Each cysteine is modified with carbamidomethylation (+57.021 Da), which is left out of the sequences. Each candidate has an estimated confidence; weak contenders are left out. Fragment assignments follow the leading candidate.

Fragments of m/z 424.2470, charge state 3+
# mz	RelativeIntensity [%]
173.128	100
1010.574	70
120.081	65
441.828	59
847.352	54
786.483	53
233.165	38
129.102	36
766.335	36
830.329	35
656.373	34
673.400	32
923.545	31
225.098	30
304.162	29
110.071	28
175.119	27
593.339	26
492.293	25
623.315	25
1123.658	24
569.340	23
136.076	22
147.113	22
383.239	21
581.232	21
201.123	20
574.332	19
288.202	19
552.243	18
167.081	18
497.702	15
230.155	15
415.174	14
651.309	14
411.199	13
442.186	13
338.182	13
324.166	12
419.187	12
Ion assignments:
* 110.071 = imm. H
* 120.081 = imm. F
* 175.119 = y1
* 230.155 = y4^2
* 233.165 = a2
* 338.182 = int(LSH)
* 574.332 = y5
* 656.373 = y6-NH3
* 673.400 = y6
* 786.483 = y7
* 923.545 = y8
* 1010.574 = y9
* 1123.658 = y10
Leading candidate: FLSHLVDGVKR 99%
Mods: none
Formula: C58H95N17O15
Precursor mass error: -0.1 ppm
Share of listed intensity explained: 38%
Backbone bonds with an ion: 8 of 10
From protein: Exportin-7 (XPO7, Q9UIA9)
Protein positions: 303-313
Protein's organism: Homo sapiens
Order taken from the database: G8-K10

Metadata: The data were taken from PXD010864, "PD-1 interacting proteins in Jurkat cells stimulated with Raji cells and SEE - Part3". organism=Homo sapiens. Sample conditions: strain: Jurkat T cells with Raji B cells; material: cell lysate; extract: Strep-Tactin affinity purification of PD-1 complexes. The digestion used trypsin. The instrument in this experiment was Orbitrap Fusion Lumos. These are deconvoluted peaks, so an ion of higher charge, the precursor included, can appear at its 1+ m/z.